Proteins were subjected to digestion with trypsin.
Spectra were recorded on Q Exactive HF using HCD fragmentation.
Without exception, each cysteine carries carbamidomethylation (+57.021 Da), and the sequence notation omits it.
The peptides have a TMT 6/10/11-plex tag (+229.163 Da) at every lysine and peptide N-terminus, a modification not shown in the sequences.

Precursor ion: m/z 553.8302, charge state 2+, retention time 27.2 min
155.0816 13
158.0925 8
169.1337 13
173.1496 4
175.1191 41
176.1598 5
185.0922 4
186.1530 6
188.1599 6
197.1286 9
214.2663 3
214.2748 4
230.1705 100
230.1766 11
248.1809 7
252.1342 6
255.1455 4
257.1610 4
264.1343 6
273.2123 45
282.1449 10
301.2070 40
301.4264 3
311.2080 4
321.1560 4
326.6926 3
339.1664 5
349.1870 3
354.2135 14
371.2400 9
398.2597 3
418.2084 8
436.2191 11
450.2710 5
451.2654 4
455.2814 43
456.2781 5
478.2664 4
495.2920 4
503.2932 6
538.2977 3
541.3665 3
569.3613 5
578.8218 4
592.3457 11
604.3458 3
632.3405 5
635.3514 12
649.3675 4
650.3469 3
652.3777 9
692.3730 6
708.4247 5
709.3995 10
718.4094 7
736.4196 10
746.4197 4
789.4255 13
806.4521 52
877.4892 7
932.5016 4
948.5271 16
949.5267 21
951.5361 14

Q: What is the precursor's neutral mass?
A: From (m/z − 1.00728) × 2 we get 1105.646 Da.

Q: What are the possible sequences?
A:
1. APGPPSPVR (confidence 0.99)

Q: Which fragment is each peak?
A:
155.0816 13 int(PG)
158.0925 8 y1-NH3+
169.1337 13 int(PV-CO)
173.1496 4 ?
175.1191 41 y1+
176.1598 5 ?
185.0922 4 int(PS)
186.1530 6 ?
188.1599 6 ?
197.1286 9 int(PV)
214.2663 3 ?
214.2748 4 ?
230.1705 100 tag ion
230.1766 11 ?
248.1809 7 ?
252.1342 6 int(PGP)
255.1455 4 ?
257.1610 4 y2-NH3+
264.1343 6 int(PPS-H2O)
273.2123 45 a1+
282.1449 10 int(PPS)
301.2070 40 b1+
301.4264 3 ?
311.2080 4 ?
321.1560 4 ?
326.6926 3 y6++
339.1664 5 int(GPPS)
349.1870 3 int(PGPP)
354.2135 14 y3-NH3+
371.2400 9 y3+
398.2597 3 b2+
418.2084 8 ?
436.2191 11 int(PGPPS)
450.2710 5 ?
451.2654 4 ?
455.2814 43 b3+
456.2781 5 ?
478.2664 4 int(PPSPV)
495.2920 4 ?
503.2932 6 ?
538.2977 3 y5-NH3+
541.3665 3 ?
569.3613 5 ?
578.8218 4 ?
592.3457 11 ?
604.3458 3 ?
632.3405 5 ?
635.3514 12 y6-NH3+
649.3675 4 ?
650.3469 3 ?
652.3777 9 y6+
692.3730 6 y7-NH3+
708.4247 5 a6+
709.3995 10 y7+
718.4094 7 b6-H2O+
736.4196 10 b6+
746.4197 4 ?
789.4255 13 y8-NH3+
806.4521 52 y8+
877.4892 7 ?
932.5016 4 ?
948.5271 16 ?
949.5267 21 ?
951.5361 14 ?

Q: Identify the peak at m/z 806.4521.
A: mz=806.4521; ion=y8+; description=the last 8 residues (PGPPSPVR), charge 1+